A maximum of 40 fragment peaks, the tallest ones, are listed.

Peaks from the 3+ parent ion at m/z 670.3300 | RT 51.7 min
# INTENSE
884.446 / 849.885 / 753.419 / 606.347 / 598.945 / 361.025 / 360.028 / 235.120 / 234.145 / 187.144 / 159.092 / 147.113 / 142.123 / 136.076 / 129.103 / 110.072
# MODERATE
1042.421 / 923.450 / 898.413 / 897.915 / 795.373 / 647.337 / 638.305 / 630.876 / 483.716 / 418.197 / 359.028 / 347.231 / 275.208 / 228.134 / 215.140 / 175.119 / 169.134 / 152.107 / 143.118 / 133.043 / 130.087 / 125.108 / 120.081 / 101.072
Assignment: LTPHEKQC[+57.0215]MMFSATLSK
P(correct): 90%
Alternatives: none in contention
Modified residues: carbamidomethylation on C8
Chemical formula: C86H141N23O26S3
Calculated mass: 2007.9580 Da
Precursor mass error: +5.0 ppm
Share of listed intensity explained: 49%
Bonds covered: 7 of 16
Protein: ATP-dependent RNA helicase DDX39A (DDX39A, O00148)
Protein positions: 216-232
Taxon: Homo sapiens
Precursor neutral mass: 2007.968 Da
Order taken from the database: L1-T2, P3-M9, S12-T14
Ions assigned:
- Q immonium, 101.072
- H immonium, 110.072
- F immonium, 120.081
- y1-H2O, 129.103
- y1-NH3, 130.087
- C(cam) immonium, 133.043
- y1, 147.113
- a2, 187.144
- b2, 215.140
- y2, 234.145
- y3, 347.231
- y6, 606.347
- y7, 753.419
- y8, 884.446
- y15++, 897.915
- y15++ 13C, 898.413

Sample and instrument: Species sampled: Homo sapiens. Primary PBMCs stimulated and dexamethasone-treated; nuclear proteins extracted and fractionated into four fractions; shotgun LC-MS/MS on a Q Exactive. The sample: material: peripheral blood mononuclear cells; treatment: inflammatory stimulation plus dexamethasone; extract: nuclear proteins; method: Q Exactive LC-MS/MS. Digestion enzyme: trypsin. Note that fragmentation was by HCD.